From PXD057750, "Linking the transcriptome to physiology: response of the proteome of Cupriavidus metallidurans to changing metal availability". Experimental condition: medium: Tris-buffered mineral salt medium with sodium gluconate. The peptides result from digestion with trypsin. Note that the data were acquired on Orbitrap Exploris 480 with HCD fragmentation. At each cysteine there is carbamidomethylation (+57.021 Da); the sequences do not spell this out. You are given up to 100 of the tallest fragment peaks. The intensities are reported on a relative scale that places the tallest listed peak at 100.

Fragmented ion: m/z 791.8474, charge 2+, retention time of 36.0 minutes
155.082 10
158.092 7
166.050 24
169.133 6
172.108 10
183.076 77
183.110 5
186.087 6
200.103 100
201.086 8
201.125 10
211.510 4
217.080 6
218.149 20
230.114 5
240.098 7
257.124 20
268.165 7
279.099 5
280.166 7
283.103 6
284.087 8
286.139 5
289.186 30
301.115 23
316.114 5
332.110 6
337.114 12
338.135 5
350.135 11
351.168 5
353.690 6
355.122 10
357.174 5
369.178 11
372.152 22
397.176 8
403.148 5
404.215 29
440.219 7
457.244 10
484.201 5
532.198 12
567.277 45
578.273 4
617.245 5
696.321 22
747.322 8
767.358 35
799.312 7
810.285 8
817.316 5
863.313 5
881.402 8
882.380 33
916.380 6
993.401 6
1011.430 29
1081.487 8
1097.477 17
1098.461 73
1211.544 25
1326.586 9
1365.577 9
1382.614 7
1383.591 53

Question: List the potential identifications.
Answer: AQGDLSEN[+0.9840]AEYDAAK [98%]

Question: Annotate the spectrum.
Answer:
internal-QG-28 158.092
a(2) 172.108
b(2)-17 183.076
internal-QG 186.087
b(2) 200.103
internal-AE 201.086
y(2)-17 201.125
internal-SE 217.080
y(2) 218.149
b(3)-17 240.098
b(3) 257.124
internal-YD 279.099
internal-GDL 286.139
y(3) 289.186
internal-QGD 301.115
internal-EN[+0.9840]A 316.114
internal-SEN[+0.9840] 332.110
internal-YDA 350.135
b(4)-17 355.122
b(4) 372.152
internal-SEN[+0.9840]A 403.148
y(4) 404.215
y(5) 567.277
y(6) 696.321
y(14)-18^2 747.322
y(7) 767.358
b(8)-17 799.312
y(8) 882.380
y(9) 1011.430
y(10) 1098.461
y(11) 1211.544
y(12) 1326.586
y(13)-18 1365.577
y(13) 1383.591

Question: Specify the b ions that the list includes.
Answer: b2, b3 and b4.

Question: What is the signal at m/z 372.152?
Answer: The annotation at m/z 372.152 is b(4), which stands for the first 4 residues (AQGD), charge 1+.

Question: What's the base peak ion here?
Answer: Peak at m/z 200.103, assigned b(2): the first 2 residues (AQ), charge 1+.

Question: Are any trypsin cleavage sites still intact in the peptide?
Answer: None were missed.